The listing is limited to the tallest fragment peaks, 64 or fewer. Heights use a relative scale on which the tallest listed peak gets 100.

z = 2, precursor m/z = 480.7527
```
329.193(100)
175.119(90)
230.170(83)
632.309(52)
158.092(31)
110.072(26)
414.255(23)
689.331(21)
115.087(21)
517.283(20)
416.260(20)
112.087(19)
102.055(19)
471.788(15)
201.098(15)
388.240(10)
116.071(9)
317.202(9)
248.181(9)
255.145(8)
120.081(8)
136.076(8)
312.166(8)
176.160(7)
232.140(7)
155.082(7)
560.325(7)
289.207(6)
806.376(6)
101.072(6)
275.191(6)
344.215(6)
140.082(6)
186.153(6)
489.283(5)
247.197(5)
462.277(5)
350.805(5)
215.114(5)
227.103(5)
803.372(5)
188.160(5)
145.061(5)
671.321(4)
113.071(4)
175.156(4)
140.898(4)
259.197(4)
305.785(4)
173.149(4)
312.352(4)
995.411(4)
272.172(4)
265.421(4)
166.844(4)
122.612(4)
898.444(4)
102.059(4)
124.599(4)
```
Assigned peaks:
mz,ion
102.055,imm E
112.087,imm R-NH3
155.082,internal GP
158.092,y1-NH3
175.119,y1
230.170,whole tag
255.145,y2-NH3
272.172,y2
289.207,a1
312.166,y3-NH3
317.202,b1
329.193,y3
388.240,b2
489.283,a3
517.283,b3
632.309,b4
671.321,b5-H2O
689.331,b5
First choice: [TMT6plex]-SAEDGPR [very strong]
Mods: a TMT 6/10/11-plex tag on the N-terminus | Elemental formula: C36[13C]4H66N11[15N]O15 | Monoisotopic mass: 959.4875 Da | Mass error: +3.5 ppm | Share of listed intensity explained: 62% | Backbone bonds with an ion: 6 of 6 | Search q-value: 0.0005 | Measured neutral mass: 959.491 Da | Order taken from the database: none

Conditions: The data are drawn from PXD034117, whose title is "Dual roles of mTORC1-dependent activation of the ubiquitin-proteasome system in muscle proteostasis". Organism of origin: Mus musculus. Proteomics of mouse muscle with chronic mTORC1 stimulation through muscle-specific Tsc1 deletion, with or without PKB/Akt stimulation, compared with controls. The study tests how mTORC1 drives ubiquitin-proteasome system stimulation and muscle atrophy. Conditions of this sample: material: skeletal muscle. Proteins were subjected to digestion with trypsin. Spectra were acquired on Q Exactive HF.